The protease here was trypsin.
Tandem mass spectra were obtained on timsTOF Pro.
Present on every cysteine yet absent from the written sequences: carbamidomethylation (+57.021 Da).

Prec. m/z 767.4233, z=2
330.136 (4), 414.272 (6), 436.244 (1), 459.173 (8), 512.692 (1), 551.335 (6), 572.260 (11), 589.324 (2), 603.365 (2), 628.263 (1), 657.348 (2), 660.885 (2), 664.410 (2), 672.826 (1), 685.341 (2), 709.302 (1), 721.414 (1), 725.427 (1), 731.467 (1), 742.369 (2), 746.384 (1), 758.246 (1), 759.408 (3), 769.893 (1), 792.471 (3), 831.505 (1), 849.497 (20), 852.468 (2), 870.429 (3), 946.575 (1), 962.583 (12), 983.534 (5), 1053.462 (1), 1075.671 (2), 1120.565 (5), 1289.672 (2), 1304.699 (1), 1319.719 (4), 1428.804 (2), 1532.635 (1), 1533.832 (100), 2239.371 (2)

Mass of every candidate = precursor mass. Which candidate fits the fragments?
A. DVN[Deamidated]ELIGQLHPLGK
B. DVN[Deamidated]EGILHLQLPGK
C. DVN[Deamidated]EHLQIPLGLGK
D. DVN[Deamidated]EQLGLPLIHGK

It is A, DVN[Deamidated]ELIGQLHPLGK.

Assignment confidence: confident
Annotated peaks: 330.136 (b3+), 414.272 (y4+), 459.173 (b4+), 551.335 (y5+), 572.260 (b5+), 657.348 (b12-NH3++), 664.410 (y6+), 685.341 (b6+), 742.369 (b7+), 792.471 (y7+), 849.497 (y8+), 870.429 (b8+), 962.583 (y9+), 1075.671 (y10+), 1120.565 (b10+), 1319.719 (y12+), 1533.832 (precursor+)